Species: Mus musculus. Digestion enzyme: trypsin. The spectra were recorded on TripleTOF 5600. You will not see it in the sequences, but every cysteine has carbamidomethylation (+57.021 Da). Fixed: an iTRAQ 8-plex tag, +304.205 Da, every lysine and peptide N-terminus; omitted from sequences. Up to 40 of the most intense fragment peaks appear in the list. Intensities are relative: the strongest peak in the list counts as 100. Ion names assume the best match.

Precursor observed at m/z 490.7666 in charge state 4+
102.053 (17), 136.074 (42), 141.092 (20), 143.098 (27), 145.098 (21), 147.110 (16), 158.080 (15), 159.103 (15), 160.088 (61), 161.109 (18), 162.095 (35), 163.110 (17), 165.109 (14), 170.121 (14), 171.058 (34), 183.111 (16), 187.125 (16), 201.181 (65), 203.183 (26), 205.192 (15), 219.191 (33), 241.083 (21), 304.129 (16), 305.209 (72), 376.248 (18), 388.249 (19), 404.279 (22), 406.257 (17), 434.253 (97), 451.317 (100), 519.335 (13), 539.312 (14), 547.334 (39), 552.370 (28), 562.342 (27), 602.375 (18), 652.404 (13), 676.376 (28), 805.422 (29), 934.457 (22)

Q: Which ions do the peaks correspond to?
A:
451.317	y1
434.253	b1
547.334	b2
676.376	b3
805.422	b4
934.457	b5
562.342	y2-NH3
406.257	a1
519.335	a2
102.053	Imm-E
305.209	tag ion

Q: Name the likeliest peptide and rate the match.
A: ELEEEVSNFQK
Posterior probability: 99%

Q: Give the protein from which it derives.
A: Septin-11 (Septin11, Q8C1B7), residues 387 to 397.

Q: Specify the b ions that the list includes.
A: b1, b2, b3, b4 and b5.